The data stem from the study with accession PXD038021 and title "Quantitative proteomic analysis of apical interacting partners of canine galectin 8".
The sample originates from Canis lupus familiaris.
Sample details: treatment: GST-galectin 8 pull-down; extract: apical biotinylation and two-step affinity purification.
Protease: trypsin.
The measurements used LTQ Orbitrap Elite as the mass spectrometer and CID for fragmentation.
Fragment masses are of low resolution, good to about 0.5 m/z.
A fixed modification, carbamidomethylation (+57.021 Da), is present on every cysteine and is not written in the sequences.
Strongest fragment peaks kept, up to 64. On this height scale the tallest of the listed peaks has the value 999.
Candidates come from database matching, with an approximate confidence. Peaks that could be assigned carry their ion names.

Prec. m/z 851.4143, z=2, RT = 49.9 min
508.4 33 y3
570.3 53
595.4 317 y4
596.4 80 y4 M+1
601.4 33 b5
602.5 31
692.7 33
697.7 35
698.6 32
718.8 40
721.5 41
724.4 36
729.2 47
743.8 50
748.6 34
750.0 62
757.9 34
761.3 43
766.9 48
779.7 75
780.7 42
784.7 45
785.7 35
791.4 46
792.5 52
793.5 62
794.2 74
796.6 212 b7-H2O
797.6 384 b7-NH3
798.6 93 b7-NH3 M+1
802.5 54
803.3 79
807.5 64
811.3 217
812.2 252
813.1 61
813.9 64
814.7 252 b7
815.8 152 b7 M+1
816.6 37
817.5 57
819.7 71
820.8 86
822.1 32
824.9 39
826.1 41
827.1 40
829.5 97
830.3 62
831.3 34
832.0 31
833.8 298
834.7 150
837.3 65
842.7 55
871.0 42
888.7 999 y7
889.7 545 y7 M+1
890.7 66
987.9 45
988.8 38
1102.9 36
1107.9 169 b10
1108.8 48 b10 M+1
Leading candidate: EDLNENVPPVSFWR (prob. 99%)
Modifications: none
Molecular formula: C77H112N20O24
Mass error: -1.0 ppm
Cleavages seen: 4 of 13
Observed mass: 1700.814 Da